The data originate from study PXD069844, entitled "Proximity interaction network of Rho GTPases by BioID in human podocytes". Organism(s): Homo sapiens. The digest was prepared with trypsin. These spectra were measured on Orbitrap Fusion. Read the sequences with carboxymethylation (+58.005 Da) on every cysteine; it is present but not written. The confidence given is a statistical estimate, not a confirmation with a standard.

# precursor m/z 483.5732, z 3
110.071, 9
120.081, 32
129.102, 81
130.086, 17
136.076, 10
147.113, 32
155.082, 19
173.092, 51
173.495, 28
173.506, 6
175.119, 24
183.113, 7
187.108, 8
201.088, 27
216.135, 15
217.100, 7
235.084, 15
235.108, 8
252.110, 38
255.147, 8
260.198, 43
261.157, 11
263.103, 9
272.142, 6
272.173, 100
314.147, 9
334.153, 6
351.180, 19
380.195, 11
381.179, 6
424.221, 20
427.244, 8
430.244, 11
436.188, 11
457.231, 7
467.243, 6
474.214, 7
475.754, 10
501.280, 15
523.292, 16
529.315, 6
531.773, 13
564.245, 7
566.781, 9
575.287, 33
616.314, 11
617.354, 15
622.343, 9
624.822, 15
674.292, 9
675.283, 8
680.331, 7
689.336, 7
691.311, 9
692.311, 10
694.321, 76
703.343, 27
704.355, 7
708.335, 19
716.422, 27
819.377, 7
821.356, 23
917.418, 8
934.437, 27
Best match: AEVSKLEQQCQK
ID confidence: 99%
Monoisotopic mass: 1447.6977 Da | Intensity explained: 34% | Source protein: Nuclear mitotic apparatus protein 1 (NUMA1, Q14980) | Protein positions: 1127-1138 | Species: Homo sapiens | Measured neutral mass: 1447.698 Da | Order not fixed by the main ion series: C10-Q11
Identified fragments: 147.113 -> y1, 436.188 -> y3, 564.245 -> y4, 692.311 -> y5, 821.356 -> y6, 934.437 -> y7, 531.773 -> y8 2+, 575.287 -> y9 2+, 624.822 -> y10 2+, 689.336 -> y11 2+, 201.088 -> b2, 129.102 -> y1-H2O, 130.086 -> y1-NH3, 675.283 -> y5-NH3, 917.418 -> y7-NH3, 566.781 -> y9-NH3 2+, 616.314 -> y10-NH3 2+, 680.331 -> y11-H2O 2+, 173.092 -> a2
Another precursor seems to contribute: NHVIEDIK (2+, m/z 484.26): 252.110 -> b2, 260.198 -> y2, 351.180 -> b3, 617.354 -> y5, 708.335 -> b6, 716.422 -> y6